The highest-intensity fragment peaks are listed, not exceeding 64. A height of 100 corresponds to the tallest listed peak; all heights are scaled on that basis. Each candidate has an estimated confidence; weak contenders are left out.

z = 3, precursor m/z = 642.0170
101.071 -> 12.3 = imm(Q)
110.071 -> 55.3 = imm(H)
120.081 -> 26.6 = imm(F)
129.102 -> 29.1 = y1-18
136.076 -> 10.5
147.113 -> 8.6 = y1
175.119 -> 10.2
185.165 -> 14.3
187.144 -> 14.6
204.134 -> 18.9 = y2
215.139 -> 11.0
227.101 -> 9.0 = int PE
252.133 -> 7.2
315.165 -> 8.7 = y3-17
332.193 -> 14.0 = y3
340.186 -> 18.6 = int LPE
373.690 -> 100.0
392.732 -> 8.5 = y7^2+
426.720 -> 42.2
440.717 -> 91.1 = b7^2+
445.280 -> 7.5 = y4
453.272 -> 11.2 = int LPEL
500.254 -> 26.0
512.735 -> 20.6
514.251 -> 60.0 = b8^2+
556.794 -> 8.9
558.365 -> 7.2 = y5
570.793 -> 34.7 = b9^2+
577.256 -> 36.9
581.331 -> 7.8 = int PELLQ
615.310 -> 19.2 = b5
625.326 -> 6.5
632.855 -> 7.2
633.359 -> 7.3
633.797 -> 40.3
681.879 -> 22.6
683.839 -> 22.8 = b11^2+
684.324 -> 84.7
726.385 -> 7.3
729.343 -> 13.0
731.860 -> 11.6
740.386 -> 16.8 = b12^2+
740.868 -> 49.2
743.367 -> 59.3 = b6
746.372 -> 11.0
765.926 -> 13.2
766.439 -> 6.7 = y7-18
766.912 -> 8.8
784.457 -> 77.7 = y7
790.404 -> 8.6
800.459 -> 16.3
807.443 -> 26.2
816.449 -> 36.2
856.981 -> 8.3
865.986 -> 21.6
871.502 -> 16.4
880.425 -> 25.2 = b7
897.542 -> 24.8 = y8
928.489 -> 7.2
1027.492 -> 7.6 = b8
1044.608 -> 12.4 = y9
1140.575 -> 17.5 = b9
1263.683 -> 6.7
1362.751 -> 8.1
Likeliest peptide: SRELEQHFLPELLQGK
Confidence: secure, 99%
Other possibilities: n/a
Molecular formula: C86H138N24O26; Precursor error: +4.0 ppm; Share of listed intensity explained: 49%; Bonds covered: 10 of 15; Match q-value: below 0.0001; Taxon: Akkermansia muciniphila

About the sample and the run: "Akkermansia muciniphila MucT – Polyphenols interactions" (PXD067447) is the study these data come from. Origin (species): Akkermansia muciniphila ATCC BAA-835. Recorded for this sample: strain: MucT (ATCC BAA-835); material: cells; medium: basal medium; treatment: vehicle control; time: 21 h. Proteins were proteolysed with trypsin. For these measurements the instrument was Orbitrap Exploris 480 and fragmentation was done by HCD.